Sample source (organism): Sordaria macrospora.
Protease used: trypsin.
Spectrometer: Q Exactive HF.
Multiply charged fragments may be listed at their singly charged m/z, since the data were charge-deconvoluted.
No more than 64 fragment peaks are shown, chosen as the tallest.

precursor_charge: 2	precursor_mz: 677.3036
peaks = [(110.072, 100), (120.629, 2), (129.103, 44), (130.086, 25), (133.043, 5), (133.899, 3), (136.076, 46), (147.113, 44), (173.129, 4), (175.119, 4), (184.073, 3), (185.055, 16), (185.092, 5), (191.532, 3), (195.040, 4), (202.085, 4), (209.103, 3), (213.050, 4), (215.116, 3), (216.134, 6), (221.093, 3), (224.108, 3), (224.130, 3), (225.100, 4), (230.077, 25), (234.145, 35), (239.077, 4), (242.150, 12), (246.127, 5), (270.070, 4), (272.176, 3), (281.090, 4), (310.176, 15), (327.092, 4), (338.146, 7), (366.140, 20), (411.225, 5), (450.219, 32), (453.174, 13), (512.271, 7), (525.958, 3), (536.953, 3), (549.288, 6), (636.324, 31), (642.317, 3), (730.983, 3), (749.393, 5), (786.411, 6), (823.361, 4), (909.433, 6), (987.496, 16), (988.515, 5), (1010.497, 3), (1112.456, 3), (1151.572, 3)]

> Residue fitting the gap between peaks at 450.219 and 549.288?
Gap: 99.069 | Match: valine (V) | Residue mass: 99.068

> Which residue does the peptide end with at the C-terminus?
That is lysine (K).

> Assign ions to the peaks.
129.103 → y1-H2O
130.086 → y1-NH3
133.043 → immonium C(cam)
147.113 → y1
202.085 → a2
213.050 → b2-NH3
216.134 → y2-H2O
230.077 → b2
234.145 → y2
270.070 → b3-NH3
327.092 → b4-NH3
450.219 → y4
549.288 → y5
636.324 → y6
909.433 → y8
1010.497 → y9

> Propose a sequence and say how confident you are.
{"DNGGTC[Carbamidomethyl]ISVSESK": "secure"}

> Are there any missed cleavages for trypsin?
Missed cleavages: none.

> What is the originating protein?
Pyrroloquinoline quinone-dependent pyranose dehydrogenase beta-propeller domain-containing protein (SMACR_09305, A0A8S8ZWW0), residues 80 to 92.

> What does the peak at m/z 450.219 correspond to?
That's y4 at m/z 450.219, in other words the last 4 residues (SESK), charge 1+.